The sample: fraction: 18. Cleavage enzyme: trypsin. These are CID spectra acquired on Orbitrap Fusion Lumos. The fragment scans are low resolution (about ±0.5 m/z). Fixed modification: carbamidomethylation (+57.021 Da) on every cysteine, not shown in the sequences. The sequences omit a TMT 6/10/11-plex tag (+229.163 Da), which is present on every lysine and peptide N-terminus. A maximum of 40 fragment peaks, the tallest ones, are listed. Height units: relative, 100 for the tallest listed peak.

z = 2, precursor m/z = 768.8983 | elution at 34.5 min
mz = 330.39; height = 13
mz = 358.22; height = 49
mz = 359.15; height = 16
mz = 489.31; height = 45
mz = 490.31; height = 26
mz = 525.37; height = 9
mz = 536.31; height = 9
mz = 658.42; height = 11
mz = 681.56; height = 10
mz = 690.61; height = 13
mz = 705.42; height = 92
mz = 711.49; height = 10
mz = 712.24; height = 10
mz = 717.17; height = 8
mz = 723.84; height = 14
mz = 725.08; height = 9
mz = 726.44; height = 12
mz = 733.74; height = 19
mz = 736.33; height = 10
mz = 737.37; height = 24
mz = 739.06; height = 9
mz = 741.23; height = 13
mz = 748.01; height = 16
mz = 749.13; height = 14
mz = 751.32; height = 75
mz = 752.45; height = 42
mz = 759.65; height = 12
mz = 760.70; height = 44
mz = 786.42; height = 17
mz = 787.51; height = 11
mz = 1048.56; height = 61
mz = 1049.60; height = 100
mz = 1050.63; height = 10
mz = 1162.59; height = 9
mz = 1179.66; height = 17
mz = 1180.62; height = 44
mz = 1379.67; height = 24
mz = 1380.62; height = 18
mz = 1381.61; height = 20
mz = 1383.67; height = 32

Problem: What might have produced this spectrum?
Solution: QMPAESQCK - 98%

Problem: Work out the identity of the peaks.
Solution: a1 at 330.39, b1 at 358.22, b1 isotope at 359.15, b2 at 489.31, y2 at 536.31, y4 at 751.32, y4 isotope at 752.45, b5 at 786.42, b5 isotope at 787.51, y7 at 1048.56, y8-NH3 at 1162.59, y8 at 1179.66

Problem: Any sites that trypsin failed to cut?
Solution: There are none.